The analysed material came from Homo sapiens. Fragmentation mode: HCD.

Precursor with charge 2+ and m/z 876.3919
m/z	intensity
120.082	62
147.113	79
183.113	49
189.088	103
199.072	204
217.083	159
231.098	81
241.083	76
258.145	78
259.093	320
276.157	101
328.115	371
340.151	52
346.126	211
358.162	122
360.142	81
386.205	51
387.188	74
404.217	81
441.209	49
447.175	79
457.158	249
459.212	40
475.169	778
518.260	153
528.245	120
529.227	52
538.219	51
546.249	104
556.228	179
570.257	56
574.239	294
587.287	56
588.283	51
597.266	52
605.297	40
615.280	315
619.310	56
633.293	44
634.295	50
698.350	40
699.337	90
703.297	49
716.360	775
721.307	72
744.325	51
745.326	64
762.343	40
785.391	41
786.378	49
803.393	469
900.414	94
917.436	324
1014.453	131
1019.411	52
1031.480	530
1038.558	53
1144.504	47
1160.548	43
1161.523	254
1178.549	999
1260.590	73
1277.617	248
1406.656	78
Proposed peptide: DTEEVFNNSPTNQEK
Posterior probability: 0.99
Modifications: none
Elemental formula: C72H110N20O31
Precursor error: +2.7 ppm
Share of listed intensity explained: 86%
Bond coverage: 13 of 14
Protein match: Probable methyltransferase-like protein 25 (METTL25, Q8N6Q8)
What each peak is:
120.082	62	Imm-F
147.113	79	y1
183.113	49	none
189.088	103	a2
199.072	204	b2-H2O
217.083	159	b2
231.098	81	TE internal
241.083	76	EE-H2O internal
258.145	78	y2-H2O
259.093	320	EE internal
276.157	101	y2
328.115	371	b3-H2O
340.151	52	EEV-H2O internal
346.126	211	b3
358.162	122	EEV internal
360.142	81	TEE internal
386.205	51	y3-H2O
387.188	74	y3-NH3
404.217	81	y3
441.209	49	PTNQ internal
447.175	79	a4
457.158	249	b4-H2O
459.212	40	TEEV internal
475.169	778	b4
518.260	153	y4
528.245	120	none
529.227	52	none
538.219	51	none
546.249	104	none
556.228	179	b5-H2O
570.257	56	PTNQE internal
574.239	294	b5
587.287	56	none
588.283	51	none
597.266	52	none
605.297	40	none
615.280	315	none
619.310	56	y5
633.293	44	none
634.295	50	none
698.350	40	y6-H2O
699.337	90	y6-NH3
703.297	49	b6-H2O
716.360	775	y6
721.307	72	b6
744.325	51	none
745.326	64	none
762.343	40	none
785.391	41	none
786.378	49	none
803.393	469	y7
900.414	94	y8-NH3
917.436	324	y8
1014.453	131	y9-NH3
1019.411	52	none
1031.480	530	y9
1038.558	53	none
1144.504	47	none
1160.548	43	y10-H2O
1161.523	254	y10-NH3
1178.549	999	y10
1260.590	73	y11-NH3
1277.617	248	y11
1406.656	78	y12